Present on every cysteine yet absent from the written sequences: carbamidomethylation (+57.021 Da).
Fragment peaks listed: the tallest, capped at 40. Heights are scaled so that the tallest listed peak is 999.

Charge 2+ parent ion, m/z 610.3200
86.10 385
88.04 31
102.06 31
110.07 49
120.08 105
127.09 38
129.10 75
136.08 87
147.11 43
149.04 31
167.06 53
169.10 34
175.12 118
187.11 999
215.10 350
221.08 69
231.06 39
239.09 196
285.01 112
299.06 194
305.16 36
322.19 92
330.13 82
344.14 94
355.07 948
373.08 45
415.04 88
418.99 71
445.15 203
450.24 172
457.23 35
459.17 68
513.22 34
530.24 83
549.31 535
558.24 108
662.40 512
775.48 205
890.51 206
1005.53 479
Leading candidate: DVDDLIVQFR
Match confidence: 0.99
Modifications: none
Elemental formula: C54H86N14O18
Precursor mass error: +0.8 ppm
Bond coverage: 8 of 9
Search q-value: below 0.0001
From protein: Hydrolase (BATR1942_03085, A0ABN3Z6U3)
Organism: Bacillus atrophaeus
Measured neutral mass: 1218.625 Da
Residues the ladder does not order: D1-V2
Fragment assignments: imm. L/I at 86.10 | a1 at 88.04 | imm. F at 120.08 | y1 at 175.12 | a2 at 187.11 | b2 at 215.10 | int DD at 231.06 | y2-NH3 at 305.16 | y2 at 322.19 | b3 at 330.13 | int DDL at 344.14 | b4 at 445.15 | y3 at 450.24 | a5 at 530.24 | y4 at 549.31 | b5 at 558.24 | y5 at 662.40 | y6 at 775.48 | y7 at 890.51 | y8 at 1005.53

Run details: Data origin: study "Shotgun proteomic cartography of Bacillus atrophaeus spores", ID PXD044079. The sample was sourced from Bacillus atrophaeus ATCC 9372. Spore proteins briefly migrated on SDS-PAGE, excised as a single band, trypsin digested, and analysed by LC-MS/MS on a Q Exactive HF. Recorded for this sample: strain: ATCC 9372; material: spores; extract: SDS-PAGE single band, trypsin digest. Proteins were proteolysed with trypsin. The spectra were recorded on Q Exactive HF.